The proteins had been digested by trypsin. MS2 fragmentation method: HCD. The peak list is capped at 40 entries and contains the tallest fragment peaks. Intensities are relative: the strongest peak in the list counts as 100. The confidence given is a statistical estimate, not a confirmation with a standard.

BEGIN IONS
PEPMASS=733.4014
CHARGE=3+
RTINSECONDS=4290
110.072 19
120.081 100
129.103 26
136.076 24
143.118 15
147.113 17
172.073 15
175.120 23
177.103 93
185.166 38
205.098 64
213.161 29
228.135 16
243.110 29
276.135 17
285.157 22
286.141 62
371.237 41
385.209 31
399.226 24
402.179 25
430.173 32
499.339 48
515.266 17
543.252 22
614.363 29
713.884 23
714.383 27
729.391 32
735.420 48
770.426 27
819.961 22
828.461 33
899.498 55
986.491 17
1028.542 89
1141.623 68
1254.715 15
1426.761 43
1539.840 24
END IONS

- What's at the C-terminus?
  It is arginine (R).

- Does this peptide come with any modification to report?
  None.

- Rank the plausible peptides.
  - GFAGNIVLGDIIEAVDDKPVR [very high]

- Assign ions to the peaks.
  y1	175.120
y4	499.339
y5	614.363
y6	729.391
y7	828.461
y8	899.498
y9	1028.542
y10	1141.623
y11	1254.715
y13	1426.761
y13^2	713.884
y14	1539.840
y14^2	770.426
y15^2	819.961
b2	205.098
b3	276.135
b5-17	430.173
a2	177.103
internal GN	172.073
internal IV-28	185.166
internal IV	213.161
internal NI	228.135
internal AGN	243.110
internal GNI	285.157
internal LGD	286.141
internal VLGD	385.209
internal LGDI	399.226
imm(F)	120.081
y13^2+i	714.383

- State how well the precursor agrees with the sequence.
  From the calculated m/z, 733.3987, an error of +3.7 ppm follows.

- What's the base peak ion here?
  m/z 120.081 corresponds to imm(F), i.e. the immonium ion of phenylalanine.